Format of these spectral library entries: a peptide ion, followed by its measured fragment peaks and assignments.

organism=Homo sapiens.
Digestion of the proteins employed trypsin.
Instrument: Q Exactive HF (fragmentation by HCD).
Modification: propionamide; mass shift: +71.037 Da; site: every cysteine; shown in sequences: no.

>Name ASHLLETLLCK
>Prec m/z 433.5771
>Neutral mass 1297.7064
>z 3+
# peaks
(321.159;100) <y(2)>
(409.220;51) <b(4)>
(120.081;48)
(296.135;40) <b(3)>
(547.327;39) <y(4)>
(200.139;37)
(522.305;36) <b(5)>
(288.138;33) <int LC>
(648.375;30) <y(5)>
(102.055;28) <imm(E)>
(247.658;28)
(637.376;26)
(651.347;26) <b(6)>
(734.383;25) <b(7)-H2O>
(110.072;25) <imm(H)>
(147.113;24) <y(1)>
(187.144;22) <int TL-CO>
(260.143;21) <int LC-CO>
(129.102;20) <y(1)-H2O>
(752.392;19) <b(7)>
(98.985;19)
(381.222;17) <a(4)>
(147.059;16)
(524.290;15)
(410.233;15)
(602.408;13)
(175.119;12)
(215.140;12) <int TL>
(523.298;12)
(136.076;12)
(225.099;11) <int SH>
(251.150;11) <int HL>
(130.086;11) <y(1)-NH3>
(717.435;10)
(636.370;9)
(338.183;9) <int SHL>
(278.125;9) <b(3)-H2O>
(199.181;9) <int LL-CO>
(183.113;9)
(228.134;8)
(210.950;8)
(494.311;8) <a(5)>
(234.146;7)
(274.165;7) <y(4)++>
(759.411;6) <y(6)-H2O>
(760.438;6)
(304.131;6) <y(2)-NH3>
(580.311;6)
(303.146;6) <y(2)-H2O>
(235.108;6)
(318.145;6)
(601.406;6)
(623.355;6) <a(6)>
(130.050;6)
(208.953;6)
(382.218;6)
(403.233;6)
(401.229;6)
(364.193;5)
(312.179;5)
(415.728;5)
(227.175;5) <int LL>
(143.118;5)
(155.118;5)
END
Confidence: very strong, 99%

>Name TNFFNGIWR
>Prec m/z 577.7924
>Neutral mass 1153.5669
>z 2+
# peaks
(86.097;100) <imm(L/I)>
(120.081;48) <imm(F)>
(216.098;46) <b(2)>
(792.416;35) <y(6)>
(645.347;34) <y(5)>
(939.484;32) <y(7)>
(666.431;26)
(175.119;24) <y(1)>
(129.102;18)
(136.076;15)
(110.072;15)
(84.081;14)
(531.306;14) <y(4)>
(229.094;13)
(376.161;12)
(147.113;11)
(129.066;11)
(171.077;11)
(84.045;10)
(361.199;10) <y(2)>
(363.167;8) <b(3)>
(318.146;7)
(173.129;7)
(130.087;7)
(201.123;7)
(101.071;6)
(267.149;6)
(199.181;6)
(465.215;6)
(102.055;6)
(199.072;6) <b(2)-NH3>
(779.518;6)
(628.323;6) <y(5)-NH3>
(87.056;6) <imm(N)>
(870.433;5)
(157.134;5)
(188.103;5) <a(2)>
(113.035;5)
(344.172;4) <y(2)-NH3>
(234.123;4) <int NF-CO>
(355.070;4)
(603.352;4)
(285.133;4)
(88.039;4)
(260.198;4)
(172.071;4) <int NG>
(346.140;4) <b(3)-NH3>
(233.166;4)
(159.092;4) <imm(W)>
(181.061;4)
(185.129;4)
(490.265;4)
(143.118;3)
(212.067;3)
(642.321;3)
(198.088;3) <b(2)-H2O>
(926.587;3)
(177.103;3)
(104.053;3)
(333.718;3)
(524.639;3)
(183.149;3)
(262.121;3) <int NF>
(197.129;3)
END
Confidence: very strong, 99%

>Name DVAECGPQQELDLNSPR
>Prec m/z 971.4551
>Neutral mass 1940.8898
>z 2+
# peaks
(1353.679;100) <y(12)>
(1296.656;60) <y(11)>
(943.486;44) <y(8)>
(701.358;41) <y(6)>
(1527.728;39) <y(13)>
(215.103;35) <b(2)>
(814.442;33) <y(7)>
(586.324;33)
(272.172;31) <y(2)>
(1071.544;31) <y(9)>
(359.205;30) <y(3)>
(286.140;30) <b(3)>
(1558.844;28)
(473.248;24) <y(4)>
(187.108;23) <a(2)>
(648.832;23) <y(11)++>
(415.183;22) <b(4)>
(962.552;21)
(201.087;21) <int AE>
(284.198;20)
(175.119;19) <y(1)>
(1457.794;17)
(1310.729;17)
(764.365;16) <y(13)++>
(171.113;15) <int VA>
(1557.853;15)
(1054.523;15) <y(9)-NH3>
(1309.733;13)
(585.375;13)
(886.503;13)
(226.119;12) <int PQ>
(147.059;12)
(966.578;12)
(779.925;12)
(1196.684;12)
(829.488;11)
(829.960;11)
(640.317;10) <y(11)-NH3++>
(587.372;10)
(1456.790;10)
(965.577;10)
(1182.585;10) <y(10)-NH3>
(1037.625;10)
(1195.681;9)
(1656.789;9)
(375.134;8) <int AEC>
(1036.617;8)
(1336.664;8)
(457.186;8) <int CGPQ>
(1108.657;7)
(939.476;7)
(1279.634;7) <y(11)-NH3>
(1308.734;7)
(925.461;7)
(354.179;7) <int PQQ>
(828.518;7)
(1658.874;7)
(1107.661;6)
(677.348;6) <y(12)++>
(886.000;6)
(1200.603;6)
(1194.686;6)
(954.438;6)
(1491.788;6)
END
Confidence: very strong, 99%